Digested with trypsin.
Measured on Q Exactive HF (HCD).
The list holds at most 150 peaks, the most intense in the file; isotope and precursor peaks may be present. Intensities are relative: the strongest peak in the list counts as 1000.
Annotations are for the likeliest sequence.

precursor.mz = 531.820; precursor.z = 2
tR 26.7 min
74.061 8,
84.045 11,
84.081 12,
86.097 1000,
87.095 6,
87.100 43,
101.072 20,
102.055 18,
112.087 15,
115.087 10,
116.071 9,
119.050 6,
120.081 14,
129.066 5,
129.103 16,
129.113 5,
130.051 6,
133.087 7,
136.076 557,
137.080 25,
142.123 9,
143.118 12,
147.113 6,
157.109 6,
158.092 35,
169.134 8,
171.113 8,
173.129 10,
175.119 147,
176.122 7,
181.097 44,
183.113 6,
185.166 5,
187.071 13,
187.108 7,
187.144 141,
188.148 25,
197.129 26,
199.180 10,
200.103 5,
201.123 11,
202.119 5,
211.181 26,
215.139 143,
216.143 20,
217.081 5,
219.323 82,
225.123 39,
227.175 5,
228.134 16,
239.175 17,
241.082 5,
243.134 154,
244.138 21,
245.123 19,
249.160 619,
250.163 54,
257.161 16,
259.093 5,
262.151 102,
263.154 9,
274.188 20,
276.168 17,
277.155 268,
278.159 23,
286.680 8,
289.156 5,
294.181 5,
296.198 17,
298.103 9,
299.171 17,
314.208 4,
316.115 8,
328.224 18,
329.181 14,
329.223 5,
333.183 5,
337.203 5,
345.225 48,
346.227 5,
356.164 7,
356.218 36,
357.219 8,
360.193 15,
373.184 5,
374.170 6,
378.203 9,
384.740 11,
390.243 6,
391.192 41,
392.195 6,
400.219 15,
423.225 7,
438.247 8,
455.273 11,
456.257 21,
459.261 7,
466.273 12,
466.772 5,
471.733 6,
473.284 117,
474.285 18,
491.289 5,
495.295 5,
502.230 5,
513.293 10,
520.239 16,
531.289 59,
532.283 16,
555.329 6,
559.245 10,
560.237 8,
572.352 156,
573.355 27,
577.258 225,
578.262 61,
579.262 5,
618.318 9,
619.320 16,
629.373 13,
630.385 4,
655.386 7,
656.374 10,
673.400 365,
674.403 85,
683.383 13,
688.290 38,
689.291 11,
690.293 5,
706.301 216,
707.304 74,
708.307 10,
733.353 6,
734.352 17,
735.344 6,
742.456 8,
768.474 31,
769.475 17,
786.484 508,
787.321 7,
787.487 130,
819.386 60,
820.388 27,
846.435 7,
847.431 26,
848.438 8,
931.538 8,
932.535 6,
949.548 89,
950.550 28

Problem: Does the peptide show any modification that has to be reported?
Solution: No.

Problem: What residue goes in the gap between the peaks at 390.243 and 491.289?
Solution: Observed difference: 101.046. Matching residue: threonine (T). Residue mass: 101.048.

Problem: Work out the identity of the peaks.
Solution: 74.061: imm T, 84.045: imm Q-NH3, 86.097: imm L/I, 87.100: imm L/I isotope, 101.072: imm Q, 112.087: imm R-NH3, 129.113: imm R, 136.076: imm Y, 137.080: imm Y isotope, 143.118: int(AV-CO), 157.109: y(1)-H2O, 158.092: y(1)-NH3, 171.113: int(AV), 173.129: int(TV-CO), 175.119: y(1), 176.122: y(1) isotope, 183.113: int(TV-H2O), 187.144: int(LT-CO), 188.148: int(LT-CO) isotope, 197.129: int(LT-H2O), 200.103: int(QA), 201.123: int(TV), 215.139: int(LT), 216.143: int(LT) isotope, 228.134: int(VQ), 249.160: a(2), 250.163: a(2) isotope, 257.161: y(2)-NH3, 274.188: y(2), 277.155: b(2), 278.159: b(2) isotope, 286.680: y(5)^2, 296.198: int(LTV-H2O), 299.171: int(VQA), 314.208: int(LTV), 329.181: int(TVQ), 337.203: y(6)^2, 345.225: y(3), 346.227: y(3) isotope, 360.193: int(YLT-H2O), 378.203: int(YLT), 384.740: y(7)-H2O^2, 390.243: b(3), 400.219: int(TVQA), 455.273: y(4)-H2O, 456.257: y(4)-NH3, 466.273: y(8)-H2O^2, 466.772: y(8)-H2O^2 isotope, 473.284: y(4), 474.285: y(4) isotope, 491.289: b(4), 555.329: y(5)-NH3, 572.352: y(5), 573.355: y(5) isotope, 655.386: y(6)-H2O, 656.374: y(6)-NH3, 673.400: y(6), 674.403: y(6) isotope, 768.474: y(7)-H2O, 769.475: y(7)-H2O isotope, 786.484: y(7), 787.487: y(7) isotope, 931.538: y(8)-H2O, 932.535: y(8)-H2O isotope, 949.548: y(8), 950.550: y(8) isotope

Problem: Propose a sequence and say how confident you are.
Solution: LYLTVQAVR, probability 0.99

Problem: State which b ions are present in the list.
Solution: b2, b3 and b4.

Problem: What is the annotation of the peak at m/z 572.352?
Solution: At m/z 572.352: y(5), corresponding to the last 5 residues (VQAVR), charge 1+.

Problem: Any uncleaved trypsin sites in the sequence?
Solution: It has none.

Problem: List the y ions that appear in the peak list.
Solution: y1, y2, y3, y4, y5, y6, y7 and y8.